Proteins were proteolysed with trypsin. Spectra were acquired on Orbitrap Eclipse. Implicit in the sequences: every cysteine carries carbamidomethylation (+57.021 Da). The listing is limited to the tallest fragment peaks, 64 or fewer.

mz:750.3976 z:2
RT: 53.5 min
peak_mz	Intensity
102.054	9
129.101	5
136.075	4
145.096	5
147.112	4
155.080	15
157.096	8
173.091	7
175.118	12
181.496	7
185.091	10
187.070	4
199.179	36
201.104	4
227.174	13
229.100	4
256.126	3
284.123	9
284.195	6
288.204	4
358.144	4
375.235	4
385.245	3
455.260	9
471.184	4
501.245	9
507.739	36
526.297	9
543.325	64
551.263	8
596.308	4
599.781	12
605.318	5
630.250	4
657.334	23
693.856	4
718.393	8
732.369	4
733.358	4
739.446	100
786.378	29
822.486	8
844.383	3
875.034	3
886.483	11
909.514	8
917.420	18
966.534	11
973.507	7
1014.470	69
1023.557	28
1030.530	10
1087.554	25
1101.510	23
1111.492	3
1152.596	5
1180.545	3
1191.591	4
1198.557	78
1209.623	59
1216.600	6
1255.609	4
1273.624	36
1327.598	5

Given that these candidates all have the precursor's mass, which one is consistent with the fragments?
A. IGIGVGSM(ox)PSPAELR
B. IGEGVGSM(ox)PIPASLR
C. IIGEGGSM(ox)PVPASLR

Option C.

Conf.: 99%
Peak assignments:
175.118 → y1+ +R
288.204 → y2+ +L
375.235 → y3+ +S
543.325 → y5+ +PA
739.446 → y7+ +PV
886.483 → y8+ +M(ox)
973.507 → y9+ +S
1030.530 → y10+ +G
1087.554 → y11+ +G
1216.600 → y12+ +E
1273.624 → y13+ +G
693.856 → y14++ +I
227.174 → b2+ +II
284.195 → b3+ +G
526.297 → y5-NH3+
822.486 → y8-CH4SO+
909.514 → y9-CH4SO+
966.534 → y10-CH4SO+
1023.557 → y11-CH4SO+
1152.596 → y12-CH4SO+
1209.623 → y13-CH4SO+
1255.609 → y13-H2O+
596.308 → b7-H2O+
199.179 → a2+
718.393 → parent-CH4SO++
102.054 → immonium E
Probable co-eluting peptide: ATEPSPMEGVYYR (2+, m/z 750.35): b2+ 173.091, y3+ 501.245, y5+ 657.334, y6+ 786.378, y7+ 917.420, y8+ 1014.470, y9+ 1101.510, y10+ 1198.557, y11+ 1327.598